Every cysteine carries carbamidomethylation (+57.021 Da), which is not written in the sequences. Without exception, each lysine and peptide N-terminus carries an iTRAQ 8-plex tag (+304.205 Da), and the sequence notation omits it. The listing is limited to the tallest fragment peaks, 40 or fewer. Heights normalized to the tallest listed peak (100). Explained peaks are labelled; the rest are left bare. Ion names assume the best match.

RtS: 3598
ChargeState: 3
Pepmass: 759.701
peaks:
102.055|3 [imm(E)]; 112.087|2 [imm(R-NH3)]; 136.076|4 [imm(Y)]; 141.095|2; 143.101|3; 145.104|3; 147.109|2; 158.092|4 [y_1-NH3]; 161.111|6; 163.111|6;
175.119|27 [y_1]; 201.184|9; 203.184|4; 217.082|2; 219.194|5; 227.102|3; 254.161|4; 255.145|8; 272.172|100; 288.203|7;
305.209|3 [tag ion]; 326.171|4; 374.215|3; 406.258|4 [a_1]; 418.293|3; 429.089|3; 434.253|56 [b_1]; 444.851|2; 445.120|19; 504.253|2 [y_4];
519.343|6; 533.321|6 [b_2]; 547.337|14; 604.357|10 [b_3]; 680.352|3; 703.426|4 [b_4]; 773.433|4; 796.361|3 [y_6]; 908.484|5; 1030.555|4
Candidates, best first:
  EVAVSESEAQFYEQNSR: 0.90
Modified residues: only the fixed ones
Monoisotopic mass: 2276.0864 Da
Backbone bonds with an ion: 7 of 16
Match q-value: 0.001
Source protein: Alpha-N-acetylglucosaminidase (Naglu, D3ZZL3)
Location: 625-641
Measured neutral mass: 2276.081 Da

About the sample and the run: The sample material stems from Rattus rattus. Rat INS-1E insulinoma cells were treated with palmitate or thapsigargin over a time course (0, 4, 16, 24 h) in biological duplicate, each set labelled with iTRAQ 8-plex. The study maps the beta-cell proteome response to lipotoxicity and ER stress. Sample details: material: INS-1E insulinoma cells; strain: INS-1E. Peptides were produced with trypsin as the protease. MS/MS on LTQ Orbitrap Velos, fragmentation by HCD.